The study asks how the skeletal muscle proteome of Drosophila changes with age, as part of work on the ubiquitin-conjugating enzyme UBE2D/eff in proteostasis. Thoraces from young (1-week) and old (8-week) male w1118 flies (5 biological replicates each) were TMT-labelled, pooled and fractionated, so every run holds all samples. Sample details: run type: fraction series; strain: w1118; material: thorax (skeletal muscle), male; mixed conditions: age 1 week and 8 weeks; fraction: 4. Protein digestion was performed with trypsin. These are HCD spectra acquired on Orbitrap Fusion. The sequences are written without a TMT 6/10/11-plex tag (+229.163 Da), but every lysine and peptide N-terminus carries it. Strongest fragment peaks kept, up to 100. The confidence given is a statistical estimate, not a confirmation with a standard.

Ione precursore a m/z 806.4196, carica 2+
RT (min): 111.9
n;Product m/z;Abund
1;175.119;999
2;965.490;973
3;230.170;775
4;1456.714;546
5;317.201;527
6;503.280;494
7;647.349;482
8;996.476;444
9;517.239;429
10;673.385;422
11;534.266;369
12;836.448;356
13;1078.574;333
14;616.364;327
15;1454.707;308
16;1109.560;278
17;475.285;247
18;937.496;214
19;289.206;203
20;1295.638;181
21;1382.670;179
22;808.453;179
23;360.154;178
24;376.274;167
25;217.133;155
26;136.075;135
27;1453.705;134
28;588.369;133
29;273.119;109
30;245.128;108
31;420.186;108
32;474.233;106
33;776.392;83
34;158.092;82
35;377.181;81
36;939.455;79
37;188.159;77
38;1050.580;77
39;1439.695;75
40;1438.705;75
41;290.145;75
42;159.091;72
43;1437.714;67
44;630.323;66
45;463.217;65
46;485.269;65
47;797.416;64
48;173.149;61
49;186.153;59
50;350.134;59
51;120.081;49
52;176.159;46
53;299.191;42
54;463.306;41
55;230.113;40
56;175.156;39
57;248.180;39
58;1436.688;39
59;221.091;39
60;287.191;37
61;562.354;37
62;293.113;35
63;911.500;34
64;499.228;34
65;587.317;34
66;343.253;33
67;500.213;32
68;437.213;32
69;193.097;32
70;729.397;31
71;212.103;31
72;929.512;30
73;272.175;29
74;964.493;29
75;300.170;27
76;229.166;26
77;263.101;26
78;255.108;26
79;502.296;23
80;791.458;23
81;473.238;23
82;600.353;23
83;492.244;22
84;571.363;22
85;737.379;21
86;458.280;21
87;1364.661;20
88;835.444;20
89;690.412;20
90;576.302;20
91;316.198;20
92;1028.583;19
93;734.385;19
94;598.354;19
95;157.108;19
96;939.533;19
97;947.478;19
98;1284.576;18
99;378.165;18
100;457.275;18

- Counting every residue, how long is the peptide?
  It contains 11 residues.

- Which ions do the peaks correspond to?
  175.119 = y1, 290.145 = y2, 437.213 = y3, 534.266 = y4, 647.349 = y5, 776.392 = y6, 939.455 = y7, 996.476 = y8, 1109.560 = y9, 1295.638 = y10, 317.201 = b1, 503.280 = b2, 616.364 = b3, 673.385 = b4, 836.448 = b5, 965.490 = b6, 1078.574 = b7, 1437.714 = b10, 157.108 = y1-H2O, 158.092 = y1-NH3, 273.119 = y2-NH3, 420.186 = y3-NH3, 517.239 = y4-NH3, 630.323 = y5-NH3, 485.269 = b2-H2O, 598.354 = b3-H2O, 947.478 = b6-H2O, 289.206 = a1, 475.285 = a2, 588.369 = a3, 808.453 = a5, 937.496 = a6, 1050.580 = a7, 797.416 = precursor-H2O^2, 193.097 = internal GY-CO, 217.133 = internal PF-CO, 221.091 = internal GY, 245.128 = internal PF, 263.101 = internal FD, 272.175 = internal WL-CO, 293.113 = internal YE, 300.170 = internal WL, 350.134 = internal GYE, 360.154 = internal PFD, 463.217 = internal LGYE, 473.238 = internal LPFD, 120.081 = imm(F), 136.075 = imm(Y), 159.091 = imm(W), 230.170 = intact tag

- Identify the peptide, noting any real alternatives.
  SWLGYELPFDR, 0.99

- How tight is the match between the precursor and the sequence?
  The calculated m/z equals 806.4221; accordingly, the error equals -3.1 ppm.

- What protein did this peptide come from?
  Holocytochrome c-type synthase (Cchl, Q9VD55), residues 194 to 204.